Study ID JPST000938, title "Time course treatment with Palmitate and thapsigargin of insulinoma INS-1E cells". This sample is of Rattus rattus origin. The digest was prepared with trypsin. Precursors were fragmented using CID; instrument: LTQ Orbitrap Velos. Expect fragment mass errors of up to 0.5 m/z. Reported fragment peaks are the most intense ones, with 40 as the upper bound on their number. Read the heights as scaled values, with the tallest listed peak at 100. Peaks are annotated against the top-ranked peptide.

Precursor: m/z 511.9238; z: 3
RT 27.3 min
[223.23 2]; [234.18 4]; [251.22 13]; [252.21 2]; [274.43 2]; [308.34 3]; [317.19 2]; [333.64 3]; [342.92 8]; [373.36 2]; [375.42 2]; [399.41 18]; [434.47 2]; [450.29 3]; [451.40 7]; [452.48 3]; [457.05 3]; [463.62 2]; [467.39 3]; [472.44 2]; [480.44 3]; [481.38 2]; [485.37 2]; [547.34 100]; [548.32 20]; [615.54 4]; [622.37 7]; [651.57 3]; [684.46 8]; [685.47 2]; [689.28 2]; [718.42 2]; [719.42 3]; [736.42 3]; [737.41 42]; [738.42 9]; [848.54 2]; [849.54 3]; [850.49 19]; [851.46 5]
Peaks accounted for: 450.29: y3 +QFR, 547.34: y4 +P, 684.46: y5 +H, 342.92: y5^2+, 399.41: y6^2+ +I, 622.37: b3 +(itraq8)-SDD, 737.41: b4 +D, 850.49: b5 +I, 719.42: b4-H2O, 548.32: y4 13C, 685.47: y5 13C, 738.42: b4 13C, 851.46: b5 13C
Candidate: (itraq8)-SDDDIHPQFR, probability 98%
PTMs: an iTRAQ 8-plex tag on the N-terminus; Error: -2.0 ppm; Order not fixed by the main ion series: S1-D3, Q8-R10